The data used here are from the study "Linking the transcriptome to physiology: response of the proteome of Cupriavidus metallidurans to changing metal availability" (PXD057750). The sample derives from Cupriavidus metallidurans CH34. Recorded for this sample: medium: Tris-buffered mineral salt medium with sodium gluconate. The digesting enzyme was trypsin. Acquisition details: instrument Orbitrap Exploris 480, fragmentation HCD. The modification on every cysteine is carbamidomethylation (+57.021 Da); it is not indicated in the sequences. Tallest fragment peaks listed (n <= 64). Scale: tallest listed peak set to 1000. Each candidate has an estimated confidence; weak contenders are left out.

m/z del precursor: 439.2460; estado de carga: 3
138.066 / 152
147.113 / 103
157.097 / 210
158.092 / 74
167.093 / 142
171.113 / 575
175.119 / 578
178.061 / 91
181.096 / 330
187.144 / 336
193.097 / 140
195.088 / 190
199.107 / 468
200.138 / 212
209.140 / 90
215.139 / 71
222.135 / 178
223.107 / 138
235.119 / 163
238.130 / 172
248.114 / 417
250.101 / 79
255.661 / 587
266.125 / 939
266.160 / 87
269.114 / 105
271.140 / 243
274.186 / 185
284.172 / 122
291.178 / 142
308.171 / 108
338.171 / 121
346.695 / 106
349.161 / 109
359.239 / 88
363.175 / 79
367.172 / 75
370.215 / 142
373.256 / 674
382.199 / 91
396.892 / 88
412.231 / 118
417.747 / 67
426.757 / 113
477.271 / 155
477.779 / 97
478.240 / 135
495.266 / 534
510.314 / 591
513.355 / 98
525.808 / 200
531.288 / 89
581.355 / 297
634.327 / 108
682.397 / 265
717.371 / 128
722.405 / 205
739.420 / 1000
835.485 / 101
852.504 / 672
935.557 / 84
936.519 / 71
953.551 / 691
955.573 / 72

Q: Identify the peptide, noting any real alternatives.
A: AGHPTLGTAHVVR (confidence 99%)

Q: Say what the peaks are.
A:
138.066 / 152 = unknown
147.113 / 103 = unknown
157.097 / 210 = unknown
158.092 / 74 = y(1)-NH3
167.093 / 142 = int. GH-CO
171.113 / 575 = int. LG
175.119 / 578 = y(1)
178.061 / 91 = unknown
181.096 / 330 = int. PT-H2O
187.144 / 336 = int. TL-CO
193.097 / 140 = unknown
195.088 / 190 = int. GH
199.107 / 468 = int. PT
200.138 / 212 = unknown
209.140 / 90 = unknown
215.139 / 71 = int. TL
222.135 / 178 = unknown
223.107 / 138 = unknown
235.119 / 163 = int. HP
238.130 / 172 = a(3)
248.114 / 417 = b(3)-H2O
250.101 / 79 = unknown
255.661 / 587 = y(4) 2+
266.125 / 939 = b(3)
266.160 / 87 = unknown
269.114 / 105 = unknown
271.140 / 243 = unknown
274.186 / 185 = y(2)
284.172 / 122 = unknown
291.178 / 142 = y(5) 2+
308.171 / 108 = int. AHV
338.171 / 121 = unknown
346.695 / 106 = unknown
349.161 / 109 = unknown
359.239 / 88 = unknown
363.175 / 79 = b(4)
367.172 / 75 = int. GTAH
370.215 / 142 = y(7) 2+
373.256 / 674 = y(3)
382.199 / 91 = unknown
396.892 / 88 = unknown
412.231 / 118 = unknown
417.747 / 67 = y(8)-H2O 2+
426.757 / 113 = y(8) 2+
477.271 / 155 = y(9) 2+
477.779 / 97 = unknown
478.240 / 135 = unknown
495.266 / 534 = unknown
510.314 / 591 = y(4)
513.355 / 98 = unknown
525.808 / 200 = y(10) 2+
531.288 / 89 = unknown
581.355 / 297 = y(5)
634.327 / 108 = b(7)
682.397 / 265 = y(6)
717.371 / 128 = b(8)-H2O
722.405 / 205 = y(7)-NH3
739.420 / 1000 = y(7)
835.485 / 101 = y(8)-NH3
852.504 / 672 = y(8)
935.557 / 84 = y(9)-H2O
936.519 / 71 = y(9)-NH3
953.551 / 691 = y(9)
955.573 / 72 = unknown

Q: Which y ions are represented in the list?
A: y1, y2, y3, y4, y5, y6, y7, y8, y9 and y10.